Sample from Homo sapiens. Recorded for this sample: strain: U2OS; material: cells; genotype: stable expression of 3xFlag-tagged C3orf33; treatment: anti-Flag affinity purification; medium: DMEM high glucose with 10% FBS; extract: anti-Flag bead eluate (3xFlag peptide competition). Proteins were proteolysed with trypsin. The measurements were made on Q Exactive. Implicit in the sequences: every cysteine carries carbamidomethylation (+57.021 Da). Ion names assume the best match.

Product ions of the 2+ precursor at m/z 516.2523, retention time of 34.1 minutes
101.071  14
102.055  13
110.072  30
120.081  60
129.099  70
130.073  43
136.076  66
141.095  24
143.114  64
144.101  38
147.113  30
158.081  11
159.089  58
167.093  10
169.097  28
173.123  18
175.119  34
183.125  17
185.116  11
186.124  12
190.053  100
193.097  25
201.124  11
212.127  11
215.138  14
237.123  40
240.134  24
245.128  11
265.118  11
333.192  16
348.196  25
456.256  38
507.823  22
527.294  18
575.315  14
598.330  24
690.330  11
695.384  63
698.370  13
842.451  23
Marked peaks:
y1 175.119
y4 456.256
y5 527.294
y6 598.330
y7 695.384
y7^2 348.196
y8 842.451
b1 190.053
PAA internal 240.134
imm. F 120.081
Interpretation: [+42.0106]-M[+15.9949]FPAAPSPR, probability 99%
Modified residues: acetylation on the N-terminus and oxidation on M1
Theoretical neutral mass: 1030.4906 Da
Organism: Homo sapiens
Measured neutral mass: 1030.490 Da